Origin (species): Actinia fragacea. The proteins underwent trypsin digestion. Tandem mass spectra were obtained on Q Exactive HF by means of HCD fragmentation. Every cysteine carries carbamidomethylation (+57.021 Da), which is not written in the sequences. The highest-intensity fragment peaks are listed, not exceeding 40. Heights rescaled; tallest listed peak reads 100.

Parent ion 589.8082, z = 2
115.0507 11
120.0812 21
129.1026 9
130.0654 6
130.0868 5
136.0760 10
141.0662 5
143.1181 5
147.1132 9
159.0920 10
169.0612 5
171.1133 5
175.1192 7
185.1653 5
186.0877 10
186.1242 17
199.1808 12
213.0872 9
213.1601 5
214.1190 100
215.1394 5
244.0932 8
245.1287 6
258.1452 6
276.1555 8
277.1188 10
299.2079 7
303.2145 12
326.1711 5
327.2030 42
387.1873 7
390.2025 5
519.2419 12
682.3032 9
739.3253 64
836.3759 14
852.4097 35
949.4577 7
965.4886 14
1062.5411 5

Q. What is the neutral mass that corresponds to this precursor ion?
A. 1177.602 Da, the result of (m/z minus 1.00728) times 2.

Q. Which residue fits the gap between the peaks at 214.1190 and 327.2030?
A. The two peaks differ by 113.0840; this matches leucine or isoleucine (L/I), residue mass 113.0841.

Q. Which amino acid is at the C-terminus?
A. It is lysine (K).

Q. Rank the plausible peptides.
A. NVLLGTN(+0.98)M(+15.99)TAK
ID confidence: 90%

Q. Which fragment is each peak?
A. 129.1026 -> y1-H2O+ | 130.0868 -> y1-NH3+ | 143.1181 -> LG-CO internal | 147.1132 -> y1+ | 171.1133 -> LG internal | 185.1653 -> VL-CO internal | 186.1242 -> a2+ | 213.1601 -> VL internal | 214.1190 -> b2+ | 299.2079 -> a3+ | 327.2030 -> b3+ | 387.1873 -> LGTN(+0.98) internal | 682.3032 -> y6+ | 739.3253 -> y7+ | 852.4097 -> y8+ | 965.4886 -> y9+